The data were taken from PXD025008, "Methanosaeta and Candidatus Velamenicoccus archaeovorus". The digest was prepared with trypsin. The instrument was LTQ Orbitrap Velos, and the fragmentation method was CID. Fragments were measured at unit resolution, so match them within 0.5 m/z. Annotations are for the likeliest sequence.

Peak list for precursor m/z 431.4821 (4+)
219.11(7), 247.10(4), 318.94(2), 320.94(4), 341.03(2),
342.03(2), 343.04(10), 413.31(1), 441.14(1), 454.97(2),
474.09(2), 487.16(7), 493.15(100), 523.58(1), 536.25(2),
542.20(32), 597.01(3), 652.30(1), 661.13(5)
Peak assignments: 342.03 is y_6^2; 597.01 is y_10^2; 661.13 is y_11^2; 493.15 is y_13^3; 542.20 is y_14^3; 247.10 is b_2; 219.11 is a_2
Assignment: VFGVQFHPEVVHTAR [0.99]
PTMs: none; Chemical formula: C80H119N23O20; Precursor mass error: -0.5 ppm; Share of listed intensity explained: 82%; Bond coverage: 5 of 14; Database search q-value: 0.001; Measured neutral mass: 1721.899 Da; Order not shown by the fragments: G3-V4, F6-E9, V10-R15